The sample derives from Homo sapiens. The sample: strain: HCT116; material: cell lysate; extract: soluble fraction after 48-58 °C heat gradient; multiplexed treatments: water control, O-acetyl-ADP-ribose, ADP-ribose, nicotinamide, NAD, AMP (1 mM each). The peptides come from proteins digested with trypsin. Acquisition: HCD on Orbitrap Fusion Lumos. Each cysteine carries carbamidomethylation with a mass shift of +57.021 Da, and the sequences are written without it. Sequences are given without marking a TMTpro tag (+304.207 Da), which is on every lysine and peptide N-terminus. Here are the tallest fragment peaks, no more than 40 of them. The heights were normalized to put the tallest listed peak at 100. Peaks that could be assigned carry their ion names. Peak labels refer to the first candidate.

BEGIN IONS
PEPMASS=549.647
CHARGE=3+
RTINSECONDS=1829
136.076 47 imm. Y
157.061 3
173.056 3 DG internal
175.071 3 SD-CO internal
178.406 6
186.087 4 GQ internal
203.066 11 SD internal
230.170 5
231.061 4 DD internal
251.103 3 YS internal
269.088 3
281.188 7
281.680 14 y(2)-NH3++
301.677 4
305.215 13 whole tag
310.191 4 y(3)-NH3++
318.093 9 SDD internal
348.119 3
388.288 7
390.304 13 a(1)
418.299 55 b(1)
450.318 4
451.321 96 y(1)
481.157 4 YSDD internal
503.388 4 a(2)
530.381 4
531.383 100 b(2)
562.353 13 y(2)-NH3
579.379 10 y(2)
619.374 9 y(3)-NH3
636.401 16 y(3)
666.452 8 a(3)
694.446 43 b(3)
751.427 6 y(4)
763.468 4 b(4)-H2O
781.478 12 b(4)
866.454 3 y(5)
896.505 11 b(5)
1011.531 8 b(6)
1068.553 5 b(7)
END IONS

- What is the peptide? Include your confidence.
  #1 ILYSDDGQK [very strong, 99%]

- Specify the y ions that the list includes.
  y1, y2, y3, y4 and y5.

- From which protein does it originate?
  Discoidin, CUB and LCCL domain-containing protein 2 (DCBLD2, Q96PD2), residues 383 to 391.

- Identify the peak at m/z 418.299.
  The ion b(1) accounts for m/z 418.299: the first residue (I), charge 1+.

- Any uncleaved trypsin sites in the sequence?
  It has none.